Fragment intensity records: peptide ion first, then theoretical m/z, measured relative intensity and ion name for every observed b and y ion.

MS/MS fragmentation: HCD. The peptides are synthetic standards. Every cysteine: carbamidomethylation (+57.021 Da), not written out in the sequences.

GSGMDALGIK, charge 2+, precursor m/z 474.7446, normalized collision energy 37
145.061	31	b2
147.113	45	y1
202.082	8	b3
260.197	18	y2
317.218	61	y3
374.207	2	y7^2+
430.302	28	y4
501.340	38	y5
616.366	100	y6
747.407	22	y7
804.428	45	y8

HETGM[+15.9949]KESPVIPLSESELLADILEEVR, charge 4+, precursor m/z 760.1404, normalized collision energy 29
175.119	23	y1
267.109	6	b2
274.187	19	y2
323.182	1	y5^2+
368.156	1	b3
379.724	2	y6^2+
403.230	23	y3
409.201	4	b11^3+
441.552	3	b12^3+
458.695	4	b8^2+
472.756	1	y8^2+
479.247	2	b13^3+
508.257	2	b14^3+
529.298	5	y9^2+
532.273	66	y4
551.271	2	b15^3+
556.756	12	b10^2+
572.213	2	b5
580.282	6	b16^3+
585.840	3	y10^2+
613.298	100	b11^2+
623.296	7	b17^3+
645.357	70	y5
660.991	17	b18^3+
661.824	4	b12^2+
698.686	14	b19^3+
700.308	1	b6
718.366	23	b13^2+
722.365	5	b20^3+
758.441	24	y6
761.882	10	b14^2+
798.402	2	b22^3+
826.403	20	b15^2+
869.919	12	b16^2+
873.468	69	y7
906.983	1	y16^2+
916.383	3	b8
934.441	94	b17^2+
944.505	86	y8
990.983	51	b18^2+
1047.525	6	b19^2+
1057.589	29	y9
1083.043	2	b20^2+
1140.557	22	b21^2+
1169.623	1	y21^2+
1170.673	6	y10
1197.099	5	b22^2+
1225.588	10	b11
1299.715	1	y11
1382.683	1	b25^2+
1386.747	1	y12

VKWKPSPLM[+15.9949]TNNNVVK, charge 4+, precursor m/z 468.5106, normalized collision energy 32
147.113	100	y1
173.128	24	y3^2+
228.171	22	b2
246.181	25	y2
345.250	13	y3
412.245	8	b7^2+
414.250	10	b3
468.787	62	b8^2+
542.305	6	b9^2+
573.336	30	y5
616.819	10	y11^2+
665.345	7	y12^2+
687.378	14	y6
706.871	6	b12^2+
763.893	10	b13^2+
788.426	13	y7
822.432	7	y14^2+

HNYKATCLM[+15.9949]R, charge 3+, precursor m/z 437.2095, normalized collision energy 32
175.119	31	y1
208.090	2	b3^2+
252.109	100	b2
272.137	9	b4^2+
298.138	11	y4^2+
307.656	44	b5^2+
322.154	14	y2
348.662	12	y5^2+
358.180	19	b6^2+
384.181	2	y6^2+
415.172	47	b3
435.238	42	y3
438.195	6	b7^2+
448.228	15	y7^2+
494.737	5	b8^2+
529.760	8	y8^2+
543.267	18	b4
586.781	14	y9^2+
595.269	47	y4
614.305	18	b5
696.317	34	y5
715.352	3	b6
767.354	39	y6
875.383	2	b7
895.449	7	y7

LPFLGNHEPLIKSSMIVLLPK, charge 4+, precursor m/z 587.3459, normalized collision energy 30
147.113	12	y1
211.144	11	b2
244.166	100	y2
357.250	16	y3
358.213	12	b3
390.214	5	b7^2+
454.735	6	b8^2+
470.334	13	y4
503.261	8	b9^2+
558.346	10	y10^2+
569.402	16	y5
626.029	15	y17^3+
682.486	12	y6
712.747	6	y19^3+
719.957	11	y13^2+
745.097	16	y20^3+
813.527	5	y7
889.487	5	b16^2+
900.559	8	y8
938.540	23	y17^2+
939.021	35	b17^2+
987.591	19	y9
1005.515	10	b9

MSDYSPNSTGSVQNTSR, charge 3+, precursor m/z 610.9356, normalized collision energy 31
175.119	26	y1
219.080	54	b2
334.107	47	b3
363.199	16	y3
477.242	67	y4
584.202	37	b5
605.300	100	y5
704.369	29	y6
791.401	31	y7
795.298	19	b7
848.422	82	y8
949.470	19	y9
1036.502	22	y10

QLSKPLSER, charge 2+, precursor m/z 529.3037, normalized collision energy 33
175.119	31	y1
242.150	6	b2
301.169	3	y5^2+
329.182	2	b3
365.216	3	y6^2+
391.194	6	y3
408.732	4	y7^2+
465.274	5	y8^2+
504.278	4	y4
601.330	100	y5
729.425	11	y6
816.457	53	y7
929.541	4	y8

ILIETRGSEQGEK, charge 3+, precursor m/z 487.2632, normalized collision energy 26
147.113	3	y1
227.175	11	b2
445.720	3	y8^2+
461.235	1	y4
496.244	8	y9^2+
560.765	14	y10^2+
617.307	100	y11^2+
673.849	37	y12^2+
677.310	1	y6